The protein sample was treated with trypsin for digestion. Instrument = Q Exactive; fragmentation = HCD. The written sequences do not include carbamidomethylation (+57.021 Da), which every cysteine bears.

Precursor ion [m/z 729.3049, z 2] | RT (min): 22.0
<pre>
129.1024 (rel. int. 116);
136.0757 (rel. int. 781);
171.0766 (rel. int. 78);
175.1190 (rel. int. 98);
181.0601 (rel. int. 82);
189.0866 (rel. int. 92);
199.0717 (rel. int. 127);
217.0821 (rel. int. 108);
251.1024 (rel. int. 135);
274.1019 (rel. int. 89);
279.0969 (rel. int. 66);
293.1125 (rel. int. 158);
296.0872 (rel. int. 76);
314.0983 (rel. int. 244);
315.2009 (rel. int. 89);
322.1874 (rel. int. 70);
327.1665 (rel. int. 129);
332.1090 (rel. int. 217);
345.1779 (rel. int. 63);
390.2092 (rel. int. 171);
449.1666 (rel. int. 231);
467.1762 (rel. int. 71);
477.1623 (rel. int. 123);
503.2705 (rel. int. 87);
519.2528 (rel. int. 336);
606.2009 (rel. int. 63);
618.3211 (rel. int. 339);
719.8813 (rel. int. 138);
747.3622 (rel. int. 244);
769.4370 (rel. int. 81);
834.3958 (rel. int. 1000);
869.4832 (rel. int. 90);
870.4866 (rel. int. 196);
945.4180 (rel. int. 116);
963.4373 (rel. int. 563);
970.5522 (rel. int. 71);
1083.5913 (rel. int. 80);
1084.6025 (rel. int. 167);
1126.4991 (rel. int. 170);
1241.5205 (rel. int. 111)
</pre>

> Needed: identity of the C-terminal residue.
The residue is arginine (R).

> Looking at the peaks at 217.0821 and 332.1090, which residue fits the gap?
Here the gap is 115.0269, a match for aspartate (D) with its residue mass of 115.0269.

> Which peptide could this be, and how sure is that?
ESDYESEVENTR
Assignment confidence: high, 99%

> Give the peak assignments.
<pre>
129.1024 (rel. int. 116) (?);
136.0757 (rel. int. 781) (immonium Y);
171.0766 (rel. int. 78) (?);
175.1190 (rel. int. 98) (y1);
181.0601 (rel. int. 82) (?);
189.0866 (rel. int. 92) (a2);
199.0717 (rel. int. 127) (b2-H2O);
217.0821 (rel. int. 108) (b2);
251.1024 (rel. int. 135) (DY-CO internal);
274.1019 (rel. int. 89) (?);
279.0969 (rel. int. 66) (DY internal);
293.1125 (rel. int. 158) (YE internal);
296.0872 (rel. int. 76) (?);
314.0983 (rel. int. 244) (b3-H2O);
315.2009 (rel. int. 89) (?);
322.1874 (rel. int. 70) (?);
327.1665 (rel. int. 129) (?);
332.1090 (rel. int. 217) (b3);
345.1779 (rel. int. 63) (?);
390.2092 (rel. int. 171) (y3);
449.1666 (rel. int. 231) (?);
467.1762 (rel. int. 71) (?);
477.1623 (rel. int. 123) (b4-H2O);
503.2705 (rel. int. 87) (?);
519.2528 (rel. int. 336) (y4);
606.2009 (rel. int. 63) (b5-H2O);
618.3211 (rel. int. 339) (y5);
719.8813 (rel. int. 138) (?);
747.3622 (rel. int. 244) (y6);
769.4370 (rel. int. 81) (?);
834.3958 (rel. int. 1000) (y7);
869.4832 (rel. int. 90) (?);
870.4866 (rel. int. 196) (?);
945.4180 (rel. int. 116) (?);
963.4373 (rel. int. 563) (y8);
970.5522 (rel. int. 71) (?);
1083.5913 (rel. int. 80) (?);
1084.6025 (rel. int. 167) (?);
1126.4991 (rel. int. 170) (y9);
1241.5205 (rel. int. 111) (y10)
</pre>

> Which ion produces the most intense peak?
The peak at m/z 834.3958 is assigned to y7, which represents the last 7 residues (SEVENTR), charge 1+.